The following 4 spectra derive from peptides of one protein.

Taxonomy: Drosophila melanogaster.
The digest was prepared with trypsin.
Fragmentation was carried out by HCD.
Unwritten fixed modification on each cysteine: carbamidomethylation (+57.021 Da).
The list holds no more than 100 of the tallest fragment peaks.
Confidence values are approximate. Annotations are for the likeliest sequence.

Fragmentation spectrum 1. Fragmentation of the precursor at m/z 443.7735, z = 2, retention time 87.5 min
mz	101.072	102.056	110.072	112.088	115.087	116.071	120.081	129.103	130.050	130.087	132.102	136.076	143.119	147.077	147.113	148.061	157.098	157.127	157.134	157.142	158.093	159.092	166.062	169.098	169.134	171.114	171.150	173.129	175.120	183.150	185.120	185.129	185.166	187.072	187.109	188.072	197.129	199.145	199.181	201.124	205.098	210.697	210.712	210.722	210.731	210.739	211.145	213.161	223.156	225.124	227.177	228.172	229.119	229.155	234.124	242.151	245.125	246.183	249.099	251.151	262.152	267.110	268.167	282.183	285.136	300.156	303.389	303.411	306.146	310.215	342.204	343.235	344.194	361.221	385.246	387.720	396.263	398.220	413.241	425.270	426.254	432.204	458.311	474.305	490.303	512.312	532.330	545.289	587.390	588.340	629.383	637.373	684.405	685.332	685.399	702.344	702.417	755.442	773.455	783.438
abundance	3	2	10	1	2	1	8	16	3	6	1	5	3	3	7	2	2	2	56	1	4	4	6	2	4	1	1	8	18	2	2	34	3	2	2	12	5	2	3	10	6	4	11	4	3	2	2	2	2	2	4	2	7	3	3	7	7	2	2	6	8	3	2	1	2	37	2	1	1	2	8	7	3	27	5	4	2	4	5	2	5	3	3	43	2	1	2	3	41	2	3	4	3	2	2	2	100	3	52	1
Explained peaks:
y_1 +R 175.12
y_2 +S 262.15
y_3 +V 361.22
y_4 +L 474.31
y_5 +L 587.39
y_6 +D 702.42
y_7 +A 773.46
b_2 +LA 185.13
b_3 +D 300.16
b_4 +L 413.24
y_1-NH3 158.09
y_2-NH3 245.13
y_3-NH3 344.19
y_6-H2O 684.41
y_7-H2O 755.44
a_2 157.13
a_4 385.25
VS-H2O internal 169.10
LV-CO internal 185.17
AD internal 187.07
VS internal 187.11
LL-CO internal 199.18
DL-CO internal 201.12
LV internal 213.16
LL internal 227.18
DL internal 229.12
DLL internal 342.20
imm(R-NH3) 112.09
Possible identities:
1. LADLLVSR (confidence 99%)

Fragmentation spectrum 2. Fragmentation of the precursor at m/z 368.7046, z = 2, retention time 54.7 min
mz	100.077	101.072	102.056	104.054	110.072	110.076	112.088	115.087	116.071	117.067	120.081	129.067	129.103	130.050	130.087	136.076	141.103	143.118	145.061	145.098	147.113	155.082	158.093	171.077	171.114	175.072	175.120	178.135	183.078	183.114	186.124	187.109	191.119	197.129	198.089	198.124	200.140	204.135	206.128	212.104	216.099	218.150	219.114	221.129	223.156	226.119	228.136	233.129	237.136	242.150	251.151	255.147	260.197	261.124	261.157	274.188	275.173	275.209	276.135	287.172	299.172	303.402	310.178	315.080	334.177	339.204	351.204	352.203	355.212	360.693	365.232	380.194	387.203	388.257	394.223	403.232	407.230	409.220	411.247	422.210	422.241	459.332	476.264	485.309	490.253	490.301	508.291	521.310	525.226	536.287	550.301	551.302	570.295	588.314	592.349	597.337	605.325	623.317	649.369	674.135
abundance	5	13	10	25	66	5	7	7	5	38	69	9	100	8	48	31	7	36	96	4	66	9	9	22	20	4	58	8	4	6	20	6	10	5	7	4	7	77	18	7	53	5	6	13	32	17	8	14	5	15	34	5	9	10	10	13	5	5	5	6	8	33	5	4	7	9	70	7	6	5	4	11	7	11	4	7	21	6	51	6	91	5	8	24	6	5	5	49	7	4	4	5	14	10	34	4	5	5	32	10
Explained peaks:
y_1 +K 147.11
y_2 +G 204.14
y_3 +F 351.20
y_4 +A 422.24
y_5 +V 521.31
y_5++ 261.16
y_6 +A 592.35
y_7 +G 649.37
b_2 +SG 145.06
b_3 +A 216.10
y_1-H2O 129.10
y_1-NH3 130.09
y_2-H2O 186.12
y_2-NH3 187.11
y_3-NH3 334.18
b_3-H2O 198.09
a_2 117.07
GA-CO internal 101.07
GA internal 129.07
AV-CO internal 143.12
AV internal 171.11
AF-CO internal 191.12
AF internal 219.11
GAV internal 228.14
AVA internal 242.15
AFG internal 276.14
GAVA internal 299.17
imm(F) 120.08
Possible identities:
1. SGAVAFGK (confidence 99%)

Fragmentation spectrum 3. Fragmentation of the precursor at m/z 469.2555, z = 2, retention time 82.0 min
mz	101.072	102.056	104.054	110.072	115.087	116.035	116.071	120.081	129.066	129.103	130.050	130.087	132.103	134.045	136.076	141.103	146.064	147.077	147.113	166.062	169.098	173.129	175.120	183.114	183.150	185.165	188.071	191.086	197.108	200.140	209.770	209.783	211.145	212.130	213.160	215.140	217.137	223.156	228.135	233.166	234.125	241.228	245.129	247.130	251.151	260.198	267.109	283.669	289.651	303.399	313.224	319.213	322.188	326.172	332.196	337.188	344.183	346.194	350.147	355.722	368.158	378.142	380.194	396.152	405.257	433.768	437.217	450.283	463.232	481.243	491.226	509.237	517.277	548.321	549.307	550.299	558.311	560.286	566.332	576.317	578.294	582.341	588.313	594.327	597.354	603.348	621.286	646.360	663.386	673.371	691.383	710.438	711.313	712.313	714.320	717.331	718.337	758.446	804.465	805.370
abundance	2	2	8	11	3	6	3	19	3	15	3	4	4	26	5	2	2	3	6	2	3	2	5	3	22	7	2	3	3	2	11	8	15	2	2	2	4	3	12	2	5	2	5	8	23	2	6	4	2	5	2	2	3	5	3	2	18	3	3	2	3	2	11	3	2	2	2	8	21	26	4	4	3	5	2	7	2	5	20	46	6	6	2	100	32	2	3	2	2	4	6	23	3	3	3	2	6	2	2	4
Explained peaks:
y_1 +D 134.05
y_2 +L 247.13
y_3 +P 344.18
y_5 +TL 558.31
b_2 +LH 251.15
b_3 +E 380.19
b_4 +T 481.24
b_5 +L 594.33
b_6 +P 691.38
b_6++ 346.19
b_7 +L 804.47
y_1-H2O 116.04
y_3-H2O 326.17
b_4-H2O 463.23
b_5-H2O 576.32
b_6-H2O 673.37
b_6-H2O++ 337.19
a_2 223.16
a_5 566.33
a_6 663.39
LP-CO internal 183.15
LP internal 211.15
TL internal 215.14
HE internal 267.11
HET-H2O internal 350.15
HET internal 368.16
imm(E) 102.06
imm(H) 110.07
Possible identities:
1. LHETLPLD (confidence 99%)

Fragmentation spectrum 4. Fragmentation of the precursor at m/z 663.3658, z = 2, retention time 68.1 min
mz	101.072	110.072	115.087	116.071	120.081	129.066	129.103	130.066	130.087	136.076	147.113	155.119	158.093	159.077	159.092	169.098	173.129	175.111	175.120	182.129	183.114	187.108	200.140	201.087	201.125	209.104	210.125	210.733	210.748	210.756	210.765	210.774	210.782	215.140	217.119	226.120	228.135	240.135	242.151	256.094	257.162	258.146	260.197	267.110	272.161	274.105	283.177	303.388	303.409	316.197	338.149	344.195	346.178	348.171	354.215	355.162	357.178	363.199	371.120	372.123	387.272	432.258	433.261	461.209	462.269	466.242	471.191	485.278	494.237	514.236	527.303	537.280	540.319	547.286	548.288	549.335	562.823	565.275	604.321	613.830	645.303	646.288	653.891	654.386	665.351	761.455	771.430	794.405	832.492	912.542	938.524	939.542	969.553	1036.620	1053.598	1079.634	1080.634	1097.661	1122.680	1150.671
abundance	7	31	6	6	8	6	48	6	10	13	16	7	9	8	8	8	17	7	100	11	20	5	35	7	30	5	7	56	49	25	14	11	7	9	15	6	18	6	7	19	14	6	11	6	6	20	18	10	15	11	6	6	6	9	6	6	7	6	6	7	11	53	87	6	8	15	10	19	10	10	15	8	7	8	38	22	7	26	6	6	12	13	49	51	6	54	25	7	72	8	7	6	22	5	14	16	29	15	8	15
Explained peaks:
y_1 +R 175.12
y_3 +ST 363.20
y_4 +V 462.27
y_7 +VSL 761.46
y_8 +A 832.49
y_9 +H 969.55
y_9++ 485.28
y_12++ +GAE 613.83
b_3 +VGA 228.14
b_4 +E 357.18
b_5 +H 494.24
b_6 +A 565.28
y_1-NH3 158.09
b_3-H2O 210.13
a_2 129.10
a_3 200.14
a_5 466.24
a_6 537.28
AVS-H2O internal 240.14
AVS internal 258.15
AEH internal 338.15
imm(H) 110.07
Possible identities:
1. VGAEHAVSLVSTR (confidence 99%)

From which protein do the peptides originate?
Delta-1-pyrroline-5-carboxylate synthase (P5CS, Q9VNW6).

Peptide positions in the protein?
SGAVAFGK (103-110), LADLLVSR (377-384), VGAEHAVSLVSTR (513-525), LHETLPLD (769-776).

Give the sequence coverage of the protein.
5% of the protein: 37 of 776 residues.